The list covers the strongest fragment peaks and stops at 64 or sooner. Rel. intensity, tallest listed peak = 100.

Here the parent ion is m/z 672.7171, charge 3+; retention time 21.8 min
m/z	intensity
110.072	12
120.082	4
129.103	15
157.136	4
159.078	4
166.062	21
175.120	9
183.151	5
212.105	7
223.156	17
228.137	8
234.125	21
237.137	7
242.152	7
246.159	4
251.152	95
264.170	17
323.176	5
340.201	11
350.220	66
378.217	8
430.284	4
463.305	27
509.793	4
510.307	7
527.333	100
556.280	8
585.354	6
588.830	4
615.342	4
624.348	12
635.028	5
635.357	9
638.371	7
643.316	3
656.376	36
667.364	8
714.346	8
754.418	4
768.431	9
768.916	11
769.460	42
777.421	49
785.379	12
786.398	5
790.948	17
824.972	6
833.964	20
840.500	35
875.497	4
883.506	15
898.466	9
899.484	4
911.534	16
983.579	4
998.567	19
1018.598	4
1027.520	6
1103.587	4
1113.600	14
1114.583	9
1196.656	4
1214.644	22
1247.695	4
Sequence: LHVLPNKTDSAALEPALAR, near certain, 99%
Modifications: none
Elemental formula: C89H150N26O27
Bonds covered: 14 of 18
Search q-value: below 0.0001
Protein match: ParA family protein (C3Y92_19945, A0A4P6HVL2)
Neutral mass: 2015.129 Da
Residues whose order the peaks leave open: L1-H2, P5-K7, A16-L17
Peak annotations: 110.072 imm(H), 159.078 internal-SA, 175.120 y1, 212.105 internal-PN, 223.156 a2, 237.137 internal-HV, 246.159 y2, 251.152 b2, 264.170 y5²⁺, 340.201 internal-PNK, 350.220 b3, 430.284 y4, 463.305 b4, 509.793 b9²⁺, 510.307 y5-NH3, 527.333 y5, 588.830 b11²⁺, 615.342 b12-H2O²⁺, 624.348 b12²⁺, 638.371 y6-H2O, 656.376 y6, 768.916 y15-NH3²⁺, 769.460 y7, 777.421 y15²⁺, 833.964 y16²⁺, 840.500 y8, 883.506 y17²⁺, 911.534 y9, 998.567 y10, 1113.600 y11, 1214.644 y12, 1247.695 b12

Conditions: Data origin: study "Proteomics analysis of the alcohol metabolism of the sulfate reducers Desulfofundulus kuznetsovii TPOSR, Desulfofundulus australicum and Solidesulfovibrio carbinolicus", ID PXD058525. The sample: material: cells; genotype: wild type; treatment: electron donor: ethanol; dose: 20 mM; medium: sulfate basal medium with cobalt and vitamin B12; time: mid-exponential phase. enzyme=trypsin. Tandem mass spectra were obtained on Orbitrap Exploris 480 by means of HCD fragmentation.